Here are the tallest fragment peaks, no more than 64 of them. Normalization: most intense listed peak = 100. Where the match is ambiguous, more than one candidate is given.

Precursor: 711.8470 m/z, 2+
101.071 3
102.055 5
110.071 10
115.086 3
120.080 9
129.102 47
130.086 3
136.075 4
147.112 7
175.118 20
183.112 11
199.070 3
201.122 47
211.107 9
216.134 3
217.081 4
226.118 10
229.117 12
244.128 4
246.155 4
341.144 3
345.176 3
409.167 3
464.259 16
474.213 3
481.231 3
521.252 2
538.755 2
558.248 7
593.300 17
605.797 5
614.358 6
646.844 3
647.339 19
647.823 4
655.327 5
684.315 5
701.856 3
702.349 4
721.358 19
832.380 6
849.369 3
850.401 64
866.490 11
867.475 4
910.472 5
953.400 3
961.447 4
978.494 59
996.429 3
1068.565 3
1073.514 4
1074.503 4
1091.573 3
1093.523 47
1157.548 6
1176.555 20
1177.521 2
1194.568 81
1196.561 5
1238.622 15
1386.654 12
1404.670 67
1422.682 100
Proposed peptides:
1. EVTDKEQEFAAR (confident)
Calculated monoisotopic mass: 1421.6787 Da; Precursor error: +0.5 ppm; Explained intensity: 64%; Cleavages seen: 9 of 11; Protein: Band 4.1-like protein 3 (EPB41L3, Q9Y2J2); Protein positions: 61-72; Taxon: Homo sapiens
Peak assignments:
precursor 1422.682
y10 1194.568
y7 850.401
y8 978.494
a2 201.122
y9 1093.523
y1 175.118
y10-H2O 1176.555
y6 721.358
y5 593.300
y4 464.259
b2 229.117
b2-H2O 211.107
imm F 120.080
b6-H2O 684.315
a1 102.055
int TD 217.081
int DK 244.128
y2 246.155
int TDK 345.176
imm Q 101.071
int TDKE 474.213
int TD-H2O 199.070
int DK-CO 216.134
b10 1177.521
y9-NH3^2 538.755

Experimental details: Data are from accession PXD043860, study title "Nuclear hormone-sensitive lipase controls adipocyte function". The sample was taken from Homo sapiens. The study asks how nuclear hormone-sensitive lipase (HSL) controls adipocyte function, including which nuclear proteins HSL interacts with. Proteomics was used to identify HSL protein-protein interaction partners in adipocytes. The protease here was trypsin. Instrument for these spectra: Q Exactive. Multiply charged fragments may be listed at their singly charged m/z, since the data were charge-deconvoluted.